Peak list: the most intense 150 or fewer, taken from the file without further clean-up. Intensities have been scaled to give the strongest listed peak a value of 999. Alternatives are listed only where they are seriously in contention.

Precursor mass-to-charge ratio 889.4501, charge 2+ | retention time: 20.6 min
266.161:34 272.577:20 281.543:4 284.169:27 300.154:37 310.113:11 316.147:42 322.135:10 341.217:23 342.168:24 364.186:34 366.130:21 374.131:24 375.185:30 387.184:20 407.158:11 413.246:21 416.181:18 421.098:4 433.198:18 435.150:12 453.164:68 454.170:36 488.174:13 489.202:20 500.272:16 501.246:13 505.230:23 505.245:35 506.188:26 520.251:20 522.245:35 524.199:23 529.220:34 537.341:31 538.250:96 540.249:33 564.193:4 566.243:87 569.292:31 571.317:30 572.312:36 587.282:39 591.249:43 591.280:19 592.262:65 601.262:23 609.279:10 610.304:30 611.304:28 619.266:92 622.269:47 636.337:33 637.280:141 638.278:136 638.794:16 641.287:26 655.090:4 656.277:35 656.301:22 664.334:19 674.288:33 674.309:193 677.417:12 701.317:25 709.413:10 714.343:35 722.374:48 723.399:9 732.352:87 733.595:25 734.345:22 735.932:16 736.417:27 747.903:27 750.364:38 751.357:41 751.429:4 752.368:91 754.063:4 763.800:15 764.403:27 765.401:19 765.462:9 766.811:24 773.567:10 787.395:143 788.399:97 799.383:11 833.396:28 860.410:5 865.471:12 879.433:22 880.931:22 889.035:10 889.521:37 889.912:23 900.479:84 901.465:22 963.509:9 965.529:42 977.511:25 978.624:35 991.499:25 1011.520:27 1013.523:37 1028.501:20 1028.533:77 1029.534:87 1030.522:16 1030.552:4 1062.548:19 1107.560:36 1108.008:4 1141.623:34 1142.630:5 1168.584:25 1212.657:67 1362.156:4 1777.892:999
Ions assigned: y2-H2O+ (266.161), y2+ (284.169), internal-DLA (300.154), internal-SDL (316.147), internal-YSD (366.130), internal-SDLA (387.184), b4-H2O+ (435.150), b4+ (453.164), b4+ 13C (454.170), a5+ (538.250), b5+ (566.243), y10++ (571.317), y5+ (587.282), b6-H2O+ (619.266), b6+ (637.280), y6-H2O+ (656.301), y6+ (674.309), a7+ (722.374), b7-H2O+ (732.352), b7+ (750.364), y14++ (764.403), y7+ (787.395), y7+ 13C (788.399), b8-H2O+ (860.410), precursor-NH3++ (880.931), y8+ (900.479), a9+ (963.509), b9+ (991.499), y9-NH3+ (1011.520), y9+ (1028.533), y9+ 13C (1029.534), y10+ (1141.623), y10+ 13C (1142.630), y11+ (1212.657), precursor+ (1777.892)
Peptide call: SYSDLAIQLISSTDHK
Probability correct: 99%
Mods: none
Molecular formula: C77H124N20O28
Calculated mass: 1776.8894 Da
Bonds covered: 10 of 15
Species: Saccharomyces cerevisiae
Neutral mass: 1776.886 Da

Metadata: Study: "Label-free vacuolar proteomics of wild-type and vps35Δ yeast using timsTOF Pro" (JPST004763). The sample under study is from Saccharomyces cerevisiae. Recorded for this sample: strain: BY4741; material: isolated vacuoles; genotype: vps35 deletion; time: stationary phase. Proteins were cut into peptides with trypsin. Note that the instrument was timsTOF Pro.